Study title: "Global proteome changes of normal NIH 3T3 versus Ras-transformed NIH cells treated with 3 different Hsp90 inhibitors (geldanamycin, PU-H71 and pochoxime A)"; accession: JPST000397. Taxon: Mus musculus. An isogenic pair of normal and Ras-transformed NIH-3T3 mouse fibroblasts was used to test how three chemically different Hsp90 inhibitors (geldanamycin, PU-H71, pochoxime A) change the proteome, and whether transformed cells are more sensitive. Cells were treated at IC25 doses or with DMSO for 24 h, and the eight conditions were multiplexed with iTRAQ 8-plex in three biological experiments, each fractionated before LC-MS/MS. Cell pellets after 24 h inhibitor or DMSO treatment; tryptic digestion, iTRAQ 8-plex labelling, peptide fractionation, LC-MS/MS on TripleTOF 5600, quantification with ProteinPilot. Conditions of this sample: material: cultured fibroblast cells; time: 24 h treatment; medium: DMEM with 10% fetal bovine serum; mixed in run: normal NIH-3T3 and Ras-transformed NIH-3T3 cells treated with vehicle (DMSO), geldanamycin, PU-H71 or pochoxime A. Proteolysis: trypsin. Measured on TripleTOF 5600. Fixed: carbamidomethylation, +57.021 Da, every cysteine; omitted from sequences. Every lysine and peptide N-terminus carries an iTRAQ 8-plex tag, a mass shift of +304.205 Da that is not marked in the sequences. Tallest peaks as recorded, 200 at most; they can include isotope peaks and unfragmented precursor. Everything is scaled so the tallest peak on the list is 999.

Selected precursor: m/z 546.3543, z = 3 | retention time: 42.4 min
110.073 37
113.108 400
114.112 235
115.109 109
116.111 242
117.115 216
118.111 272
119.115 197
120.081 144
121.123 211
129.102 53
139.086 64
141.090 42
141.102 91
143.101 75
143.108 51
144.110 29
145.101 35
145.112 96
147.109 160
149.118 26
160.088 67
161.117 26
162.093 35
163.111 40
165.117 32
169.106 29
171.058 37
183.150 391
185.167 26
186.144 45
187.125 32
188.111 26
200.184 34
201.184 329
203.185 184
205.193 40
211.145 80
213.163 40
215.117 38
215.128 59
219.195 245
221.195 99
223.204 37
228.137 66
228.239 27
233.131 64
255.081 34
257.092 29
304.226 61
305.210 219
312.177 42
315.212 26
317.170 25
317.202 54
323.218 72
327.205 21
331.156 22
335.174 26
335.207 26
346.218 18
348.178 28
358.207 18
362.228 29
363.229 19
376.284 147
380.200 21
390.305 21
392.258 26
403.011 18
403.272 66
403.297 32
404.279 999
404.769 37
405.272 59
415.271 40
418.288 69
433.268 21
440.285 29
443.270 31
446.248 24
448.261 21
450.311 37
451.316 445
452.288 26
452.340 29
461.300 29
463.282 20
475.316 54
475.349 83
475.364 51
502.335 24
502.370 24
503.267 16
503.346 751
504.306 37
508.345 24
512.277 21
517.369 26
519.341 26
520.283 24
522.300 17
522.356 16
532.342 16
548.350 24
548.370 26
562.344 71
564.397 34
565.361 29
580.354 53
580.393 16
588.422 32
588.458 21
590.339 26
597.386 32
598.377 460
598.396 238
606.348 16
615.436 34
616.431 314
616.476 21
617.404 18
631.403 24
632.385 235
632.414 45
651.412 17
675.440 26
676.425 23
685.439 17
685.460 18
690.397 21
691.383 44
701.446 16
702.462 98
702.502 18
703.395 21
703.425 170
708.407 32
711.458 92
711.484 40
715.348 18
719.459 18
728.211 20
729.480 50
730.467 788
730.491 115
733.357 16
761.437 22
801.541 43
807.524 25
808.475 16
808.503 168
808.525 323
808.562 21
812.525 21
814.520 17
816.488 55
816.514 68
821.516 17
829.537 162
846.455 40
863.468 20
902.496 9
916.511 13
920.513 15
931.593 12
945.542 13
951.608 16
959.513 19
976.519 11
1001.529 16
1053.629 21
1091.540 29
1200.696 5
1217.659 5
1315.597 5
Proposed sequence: VVINVPIFK (firm, 99%)
Elemental formula: C65[13C]14H133N17[15N]2O17; Precursor error: -7.7 ppm; Explained intensity: 48%; Bonds covered: 8 of 8; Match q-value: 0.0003; Protein: Glutamate--cysteine ligase catalytic subunit (Gclc, P97494); Location: 201-209; Species: Mus musculus; Measured neutral mass: 1636.041 Da
Marked peaks: 113.108 = tag reporter, 114.112 = tag reporter, 115.109 = tag reporter, 116.111 = tag reporter, 117.115 = tag reporter, 118.111 = tag reporter, 119.115 = tag reporter, 121.123 = tag reporter, 305.210 = tag ion, 376.284 = a1, 404.279 = b1, 404.769 = y4(2+), 451.316 = y1, 475.349 = a2, 503.346 = b2, 598.396 = y2, 616.431 = b3, 617.404 = y8(2+), 711.458 = y3, 730.467 = b4, 801.541 = a5, 808.525 = y4, 812.525 = b5-NH3, 829.537 = b5